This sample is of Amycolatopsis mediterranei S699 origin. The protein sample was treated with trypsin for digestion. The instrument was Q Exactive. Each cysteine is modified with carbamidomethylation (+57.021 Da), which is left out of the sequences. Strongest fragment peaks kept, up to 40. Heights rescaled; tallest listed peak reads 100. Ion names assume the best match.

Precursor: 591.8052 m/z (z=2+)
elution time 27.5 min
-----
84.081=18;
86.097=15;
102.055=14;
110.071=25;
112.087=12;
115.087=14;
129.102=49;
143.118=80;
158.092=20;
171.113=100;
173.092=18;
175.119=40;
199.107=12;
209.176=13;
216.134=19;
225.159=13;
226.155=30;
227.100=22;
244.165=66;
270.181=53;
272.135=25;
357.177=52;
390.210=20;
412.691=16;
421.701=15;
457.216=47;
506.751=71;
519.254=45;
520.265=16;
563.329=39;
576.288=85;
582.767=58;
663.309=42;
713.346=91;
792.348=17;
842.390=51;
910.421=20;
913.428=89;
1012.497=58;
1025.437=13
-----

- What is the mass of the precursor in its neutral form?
  (m/z − 1.00728) × 2 = 1181.596 Da.

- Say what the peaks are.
  - y1, 175.119
- y5, 576.288
- y6, 713.346
- y6^2, 357.177
- y7, 842.390
- y7^2, 421.701
- y8, 913.428
- y8^2, 457.216
- y9, 1012.497
- y9^2, 506.751
- b2, 171.113
- b3, 270.181
- y1-NH3, 158.092
- y7-H2O^2, 412.691
- a2, 143.118
- Imm-E, 102.055
- Imm-H, 110.071
- Imm-R-NH3, 112.087

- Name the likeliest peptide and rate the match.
  AVVAEHGGTWR
Posterior probability: 99%
Likely co-fragmented peptide: RDYLDETGGR/2 at m/z 591.28, with b2 272.135, y4 390.210, y5 519.254, b5 663.309, b6 792.348, y8 910.421